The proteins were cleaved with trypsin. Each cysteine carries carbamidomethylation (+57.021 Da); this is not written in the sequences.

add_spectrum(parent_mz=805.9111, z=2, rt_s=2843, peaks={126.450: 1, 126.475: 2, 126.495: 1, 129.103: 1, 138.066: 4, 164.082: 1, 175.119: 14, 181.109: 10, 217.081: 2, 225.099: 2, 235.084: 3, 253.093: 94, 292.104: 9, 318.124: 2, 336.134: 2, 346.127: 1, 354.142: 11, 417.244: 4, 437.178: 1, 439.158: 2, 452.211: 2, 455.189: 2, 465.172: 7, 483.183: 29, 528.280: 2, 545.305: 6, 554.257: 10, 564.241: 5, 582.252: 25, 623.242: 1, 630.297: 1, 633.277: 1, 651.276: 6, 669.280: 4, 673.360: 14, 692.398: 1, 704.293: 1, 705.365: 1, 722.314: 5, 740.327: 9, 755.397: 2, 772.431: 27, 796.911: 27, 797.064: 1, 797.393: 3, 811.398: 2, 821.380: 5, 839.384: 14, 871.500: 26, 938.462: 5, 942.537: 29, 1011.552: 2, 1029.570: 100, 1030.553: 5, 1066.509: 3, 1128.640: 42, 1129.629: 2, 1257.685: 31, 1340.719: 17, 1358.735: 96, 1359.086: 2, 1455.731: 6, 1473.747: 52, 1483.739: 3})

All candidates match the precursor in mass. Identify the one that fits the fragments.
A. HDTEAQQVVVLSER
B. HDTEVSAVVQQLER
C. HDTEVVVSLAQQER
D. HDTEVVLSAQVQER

B
b and y ions that find a matching peak: 8 for A, 21 for B, 10 for C and 10 for D.

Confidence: 0.99
Ion assignments: y1 = 175.119 | y3 = 417.244 | y4 = 545.305 | y5 = 673.360 | y6 = 772.431 | y7 = 871.500 | y8 = 942.537 | y9 = 1029.570 | y10 = 1128.640 | y11 = 1257.685 | y12 = 1358.735 | y13 = 1473.747 | b2 = 253.093 | b3 = 354.142 | b4 = 483.183 | b5 = 582.252 | b6 = 669.280 | b7 = 740.327 | b8 = 839.384 | b9 = 938.462 | b10 = 1066.509 | y4-NH3 = 528.280 | y6-NH3 = 755.397 | y9-H2O = 1011.552 | y12-H2O = 1340.719 | y13-H2O = 1455.731 | b2-H2O = 235.084 | b3-H2O = 336.134 | b4-H2O = 465.172 | b5-H2O = 564.241 | b6-H2O = 651.276 | b7-H2O = 722.314 | b8-H2O = 821.380 | a2 = 225.099 | a4 = 455.189 | a5 = 554.257 | a8 = 811.398 | prec-H2O++ = 796.911 | prec-NH3++ = 797.393 | DT internal = 217.081 | DTE internal = 346.127